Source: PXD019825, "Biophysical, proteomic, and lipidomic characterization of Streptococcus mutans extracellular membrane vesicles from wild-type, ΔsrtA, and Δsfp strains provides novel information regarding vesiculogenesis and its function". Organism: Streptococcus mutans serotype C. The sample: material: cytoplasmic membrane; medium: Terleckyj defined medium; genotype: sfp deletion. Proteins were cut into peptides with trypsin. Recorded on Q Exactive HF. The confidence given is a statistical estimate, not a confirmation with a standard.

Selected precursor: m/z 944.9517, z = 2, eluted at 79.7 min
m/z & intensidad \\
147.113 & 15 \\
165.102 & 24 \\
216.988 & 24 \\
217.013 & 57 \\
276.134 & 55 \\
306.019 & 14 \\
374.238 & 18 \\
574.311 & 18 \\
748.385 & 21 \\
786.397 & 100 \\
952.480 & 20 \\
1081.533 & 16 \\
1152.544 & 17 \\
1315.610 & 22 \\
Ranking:
#1 FQANIYAEGFSEANLSK (confidence 90%)
Elemental formula: C85H125N21O28; Error: -6.1 ppm; Share of listed intensity explained: 39%; Cleavages seen: 7 of 16; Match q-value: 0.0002; From protein: Peptidoglycan branched peptide synthesis protein MurM (murM, Q8DV07); Position in protein: 156-172; Observed mass: 1887.889 Da; Residues whose order the peaks leave open: F1-Q2, A3-I5, G9-F10, S11-S16
Fragment ions:
147.113 → y1+
276.134 → b2+
748.385 → y7+
952.480 → y9+
1081.533 → y10+
1152.544 → y11+
1315.610 → y12+